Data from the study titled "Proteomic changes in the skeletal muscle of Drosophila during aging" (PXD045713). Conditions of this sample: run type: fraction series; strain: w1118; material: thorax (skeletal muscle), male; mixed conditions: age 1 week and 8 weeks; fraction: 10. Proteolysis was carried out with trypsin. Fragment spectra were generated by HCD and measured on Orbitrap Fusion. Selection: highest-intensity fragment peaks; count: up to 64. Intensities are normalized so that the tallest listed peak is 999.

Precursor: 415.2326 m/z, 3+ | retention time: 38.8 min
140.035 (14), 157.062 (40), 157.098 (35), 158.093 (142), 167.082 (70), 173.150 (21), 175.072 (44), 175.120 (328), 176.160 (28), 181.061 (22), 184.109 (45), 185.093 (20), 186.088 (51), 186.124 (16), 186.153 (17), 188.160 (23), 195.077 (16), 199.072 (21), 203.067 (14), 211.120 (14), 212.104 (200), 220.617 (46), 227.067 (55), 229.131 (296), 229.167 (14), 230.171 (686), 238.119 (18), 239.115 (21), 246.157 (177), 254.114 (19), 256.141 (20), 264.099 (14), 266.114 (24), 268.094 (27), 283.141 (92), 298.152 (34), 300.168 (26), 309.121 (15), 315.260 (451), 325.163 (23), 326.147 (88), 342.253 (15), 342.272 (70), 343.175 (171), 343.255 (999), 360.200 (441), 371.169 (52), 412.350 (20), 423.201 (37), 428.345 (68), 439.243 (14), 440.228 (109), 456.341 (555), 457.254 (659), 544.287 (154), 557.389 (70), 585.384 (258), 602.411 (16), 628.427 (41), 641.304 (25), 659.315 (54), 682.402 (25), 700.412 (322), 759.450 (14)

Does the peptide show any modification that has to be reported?
Yes, the following: a TMT 6/10/11-plex tag on the N-terminus.

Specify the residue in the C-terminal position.
R (arginine).

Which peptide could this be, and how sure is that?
{"(tmt)-ILEDSPNAR": "99%"}

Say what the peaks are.
175.120 -> y1; 246.157 -> y2; 360.200 -> y3; 457.254 -> y4; 229.131 -> y4²⁺; 544.287 -> y5; 659.315 -> y6; 343.255 -> b1; 456.341 -> b2; 585.384 -> b3; 700.412 -> b4; 158.093 -> y1-NH3; 343.175 -> y3-NH3; 439.243 -> y4-H2O; 440.228 -> y4-NH3; 220.617 -> y4-NH3²⁺; 641.304 -> y6-H2O; 682.402 -> b4-H2O; 315.260 -> a1; 428.345 -> a2; 557.389 -> a3; 157.098 -> int. SP-CO; 167.082 -> int. SP-H2O; 175.072 -> int. DS-CO; 184.109 -> int. PN-CO; 185.093 -> int. SP; 186.088 -> int. NA; 203.067 -> int. DS; 212.104 -> int. PN; 283.141 -> int. PNA; 230.171 -> whole tag

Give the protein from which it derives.
Glutamine synthetase 2 cytoplasmic (Gs2, P20478), residues 5 to 13 (not unique: other genes encoding it, 1).

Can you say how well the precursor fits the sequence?
Calculation gives m/z 415.2330, hence an error of -0.9 ppm.